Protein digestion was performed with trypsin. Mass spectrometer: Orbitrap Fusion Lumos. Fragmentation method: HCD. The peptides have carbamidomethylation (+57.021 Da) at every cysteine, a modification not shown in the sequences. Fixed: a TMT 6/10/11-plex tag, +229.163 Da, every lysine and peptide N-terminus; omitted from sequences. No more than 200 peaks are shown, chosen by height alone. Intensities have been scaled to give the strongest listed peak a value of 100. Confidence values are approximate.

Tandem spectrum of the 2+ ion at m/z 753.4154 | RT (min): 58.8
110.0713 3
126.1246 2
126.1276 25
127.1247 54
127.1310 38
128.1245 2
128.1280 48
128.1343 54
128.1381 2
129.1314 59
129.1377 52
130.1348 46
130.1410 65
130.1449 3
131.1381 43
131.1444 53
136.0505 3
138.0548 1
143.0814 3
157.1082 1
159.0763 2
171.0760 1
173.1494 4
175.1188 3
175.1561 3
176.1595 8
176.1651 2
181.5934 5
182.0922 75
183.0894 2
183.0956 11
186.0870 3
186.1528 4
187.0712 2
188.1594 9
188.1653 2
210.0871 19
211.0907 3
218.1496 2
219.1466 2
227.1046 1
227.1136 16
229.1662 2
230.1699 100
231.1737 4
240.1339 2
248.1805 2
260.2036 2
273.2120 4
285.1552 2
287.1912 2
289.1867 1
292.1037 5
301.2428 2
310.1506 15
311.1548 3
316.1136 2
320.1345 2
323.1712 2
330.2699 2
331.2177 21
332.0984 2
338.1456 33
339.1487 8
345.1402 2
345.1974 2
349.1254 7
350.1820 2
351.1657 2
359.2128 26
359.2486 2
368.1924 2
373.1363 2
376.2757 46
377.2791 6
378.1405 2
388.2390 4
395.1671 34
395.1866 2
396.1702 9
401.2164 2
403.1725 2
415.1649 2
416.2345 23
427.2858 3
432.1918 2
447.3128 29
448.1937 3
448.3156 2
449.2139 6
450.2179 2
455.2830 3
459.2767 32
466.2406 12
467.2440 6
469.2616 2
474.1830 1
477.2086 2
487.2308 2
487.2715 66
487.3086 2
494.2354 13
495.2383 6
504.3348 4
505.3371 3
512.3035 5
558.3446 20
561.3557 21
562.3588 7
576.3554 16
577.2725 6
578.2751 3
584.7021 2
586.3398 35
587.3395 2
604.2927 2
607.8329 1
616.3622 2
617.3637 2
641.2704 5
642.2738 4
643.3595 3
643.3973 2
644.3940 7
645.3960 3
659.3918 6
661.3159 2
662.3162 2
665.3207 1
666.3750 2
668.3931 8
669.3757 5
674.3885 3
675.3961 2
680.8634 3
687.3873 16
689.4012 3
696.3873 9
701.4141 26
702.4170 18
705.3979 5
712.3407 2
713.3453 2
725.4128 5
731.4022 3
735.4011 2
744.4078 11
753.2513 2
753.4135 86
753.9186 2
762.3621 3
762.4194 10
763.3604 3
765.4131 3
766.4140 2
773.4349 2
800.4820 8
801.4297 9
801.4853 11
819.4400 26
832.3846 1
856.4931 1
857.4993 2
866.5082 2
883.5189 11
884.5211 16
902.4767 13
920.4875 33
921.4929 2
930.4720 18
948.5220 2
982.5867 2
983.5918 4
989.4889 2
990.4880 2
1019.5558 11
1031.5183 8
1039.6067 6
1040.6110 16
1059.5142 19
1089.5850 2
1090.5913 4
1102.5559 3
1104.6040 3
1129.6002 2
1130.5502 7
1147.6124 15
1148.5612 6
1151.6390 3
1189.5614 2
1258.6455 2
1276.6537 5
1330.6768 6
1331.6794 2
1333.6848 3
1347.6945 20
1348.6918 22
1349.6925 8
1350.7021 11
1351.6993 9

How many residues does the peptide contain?
A total of 11 residues.

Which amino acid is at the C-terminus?
Lysine [K].

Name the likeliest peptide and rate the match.
1) EGAVTGGEEAK (confidence 99%)

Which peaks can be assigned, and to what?
mz,ion
126.1246,reporter ion
126.1276,reporter ion
127.1247,reporter ion
127.1310,reporter ion
128.1245,reporter ion
128.1280,reporter ion
128.1343,reporter ion
128.1381,reporter ion
129.1314,reporter ion
129.1377,reporter ion
130.1348,reporter ion
130.1410,reporter ion
130.1449,reporter ion
131.1381,reporter ion
131.1444,reporter ion
159.0763,int. TG
187.0712,int. GE
230.1699,cleaved tag
231.1737,cleaved tag iso1
316.1136,int. GEE
331.2177,a(1)+
345.1402,int. TGGE
359.2128,b(1)+
359.2486,y(1)-NH3+
373.1363,int. GGEE
376.2757,y(1)+
377.2791,y(1)+ iso1
388.2390,a(2)+
401.2164,y(6)-H2O++
416.2345,b(2)+
447.3128,y(2)+
448.3156,y(2)+ iso1
459.2767,a(3)+
469.2616,b(3)-H2O+
487.2715,b(3)+
558.3446,y(3)-H2O+
576.3554,y(3)+
586.3398,b(4)+
587.3395,b(4)+ iso1
659.3918,a(5)+
669.3757,b(5)-H2O+
687.3873,b(5)+
705.3979,y(4)+
744.4078,b(6)+
753.4135,prec++
753.9186,prec++ iso1
762.4194,y(5)+
773.4349,a(7)+
801.4297,b(7)+
819.4400,y(6)+
902.4767,y(7)-H2O+
920.4875,y(7)+
921.4929,y(7)+ iso1
930.4720,b(8)+
1019.5558,y(8)+
1031.5183,a(9)+
1059.5142,b(9)+
1090.5913,y(9)+
1102.5559,a(10)+
1129.6002,y(10)-H2O+
1130.5502,b(10)+
1147.6124,y(10)+